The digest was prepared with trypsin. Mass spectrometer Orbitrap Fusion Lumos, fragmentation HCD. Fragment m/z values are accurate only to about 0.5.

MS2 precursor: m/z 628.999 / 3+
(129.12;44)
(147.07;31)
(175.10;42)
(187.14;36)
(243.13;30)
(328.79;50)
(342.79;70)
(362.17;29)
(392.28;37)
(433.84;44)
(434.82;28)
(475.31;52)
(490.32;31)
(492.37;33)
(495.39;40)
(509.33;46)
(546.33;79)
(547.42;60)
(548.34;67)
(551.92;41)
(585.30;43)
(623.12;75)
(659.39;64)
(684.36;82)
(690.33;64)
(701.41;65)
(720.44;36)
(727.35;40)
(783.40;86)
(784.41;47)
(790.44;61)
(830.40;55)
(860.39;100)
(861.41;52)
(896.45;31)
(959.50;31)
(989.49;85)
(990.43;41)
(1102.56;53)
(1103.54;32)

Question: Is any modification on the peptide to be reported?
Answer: None to report.

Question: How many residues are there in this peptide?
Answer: 15 residues long.

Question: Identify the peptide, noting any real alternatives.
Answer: QRNWVVLEGLNTHYR - confident, 99%

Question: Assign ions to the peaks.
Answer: y1 (175.10) | y3 (475.31) | y5 (690.33) | y7 (860.39) | y8 (989.49) | y8++ (495.39) | y9 (1102.56) | y9++ (551.92) | b4 (585.30) | b5 (684.36) | b5++ (342.79) | b6 (783.40) | b6++ (392.28) | b7 (896.45) | y9-H2O+++ (362.17) | p-H2O+++ (623.12) | b6 isotope (784.41) | y7 isotope (861.41) | y8 isotope (990.43) | y9 isotope (1103.54)